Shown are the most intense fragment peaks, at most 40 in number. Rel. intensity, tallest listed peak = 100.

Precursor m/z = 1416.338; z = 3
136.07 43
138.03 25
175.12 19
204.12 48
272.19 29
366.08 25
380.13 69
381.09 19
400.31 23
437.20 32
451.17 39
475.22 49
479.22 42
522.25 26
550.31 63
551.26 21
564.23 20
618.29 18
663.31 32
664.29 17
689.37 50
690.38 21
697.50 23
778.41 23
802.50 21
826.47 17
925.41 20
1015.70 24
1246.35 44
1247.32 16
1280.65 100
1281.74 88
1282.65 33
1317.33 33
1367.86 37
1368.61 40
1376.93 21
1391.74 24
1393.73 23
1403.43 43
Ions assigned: {"175.12": "y1 +R", "475.22": "y4 +GNE", "689.37": "y6 +TI", "802.50": "y7 +I", "1280.65": "y12", "1393.73": "y13 +L", "697.50": "y13++", "1015.70": "y18++", "1246.35": "y23++", "1317.33": "y25++ +AA", "1367.86": "y26++ +T", "1403.43": "y27++ +A", "380.13": "b3 +LCY", "479.22": "b4 +V", "550.31": "b5 +A", "663.31": "b6 +L", "778.41": "b7 +D", "925.41": "b8 +F", "522.25": "a5", "451.17": "y8++ or a4", "136.07": "Y immonium", "381.09": "b3 iso1", "551.26": "b5 iso1", "664.29": "b6 iso1", "690.38": "y6 iso1"}
Peptide: LCYVALDFEQEMATAASSSSLEKSYELPD[Dehydrated]GQVITIGNER
Chance of being right: 85%
Elemental formula: C184H288N46O65S2
Calculated monoisotopic mass: 4246.0086 Da
Explained intensity: 66%
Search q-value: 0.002
Precursor neutral mass: 4245.992 Da
Residues whose order the peaks leave open: L1-Y3, E9-M12, S17-L21, E22-E26, P28-V32, T34-I35, G36-E38

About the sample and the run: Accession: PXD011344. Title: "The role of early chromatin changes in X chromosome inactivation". The sample was sourced from Mus musculus. The sample: strain: TX1072 female embryonic stem cell line or derived clone; material: embryonic stem cell nuclear extract; extract: anti-FLAG immunoprecipitation, on-bead digest. The sample was digested using trypsin. Spectra were recorded on Orbitrap Fusion using HCD fragmentation. Fragment tolerance: 0.5 m/z.